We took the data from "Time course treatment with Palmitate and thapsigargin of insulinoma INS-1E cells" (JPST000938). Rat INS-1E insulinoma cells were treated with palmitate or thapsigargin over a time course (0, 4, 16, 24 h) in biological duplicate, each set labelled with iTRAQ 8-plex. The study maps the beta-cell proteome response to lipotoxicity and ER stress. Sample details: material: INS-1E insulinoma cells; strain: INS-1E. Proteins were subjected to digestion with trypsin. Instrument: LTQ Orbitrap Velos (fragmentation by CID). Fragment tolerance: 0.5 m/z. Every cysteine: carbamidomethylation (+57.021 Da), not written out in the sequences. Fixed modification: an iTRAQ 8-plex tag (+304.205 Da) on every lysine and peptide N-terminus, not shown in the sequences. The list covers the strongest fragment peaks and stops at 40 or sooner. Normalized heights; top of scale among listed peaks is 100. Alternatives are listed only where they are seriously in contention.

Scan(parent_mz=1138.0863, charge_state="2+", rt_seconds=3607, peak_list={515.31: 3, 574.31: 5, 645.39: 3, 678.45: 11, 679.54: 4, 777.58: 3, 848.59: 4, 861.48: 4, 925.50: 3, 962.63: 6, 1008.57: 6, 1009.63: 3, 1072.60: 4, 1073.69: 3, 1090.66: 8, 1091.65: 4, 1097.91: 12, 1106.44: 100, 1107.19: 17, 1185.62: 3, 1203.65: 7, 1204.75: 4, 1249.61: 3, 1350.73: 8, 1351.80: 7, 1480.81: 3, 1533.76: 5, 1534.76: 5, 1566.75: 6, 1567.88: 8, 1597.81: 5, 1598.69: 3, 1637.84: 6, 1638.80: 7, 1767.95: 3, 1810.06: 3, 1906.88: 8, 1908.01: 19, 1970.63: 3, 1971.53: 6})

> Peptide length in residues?
It has 17 residues.

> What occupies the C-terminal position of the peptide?
Arginine [R].

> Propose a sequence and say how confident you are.
GM[Oxidation]EASEFLQNAVYINLR
Assignment confidence: confident, 99%
Other possibilities: none found

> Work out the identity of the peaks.
y4	515.31
y5	678.45
y5 iso1	679.54
y6	777.58
y7	848.59
b6	925.50
y8	962.63
y9	1090.66
y9 iso1	1091.65
b8	1185.62
y10	1203.65
y10 iso1	1204.75
y11	1350.73
y11 iso1	1351.80
b11-H2O	1480.81
y13	1566.75
b12	1597.81
b12 iso1	1598.69
y14	1637.84
y14 iso1	1638.80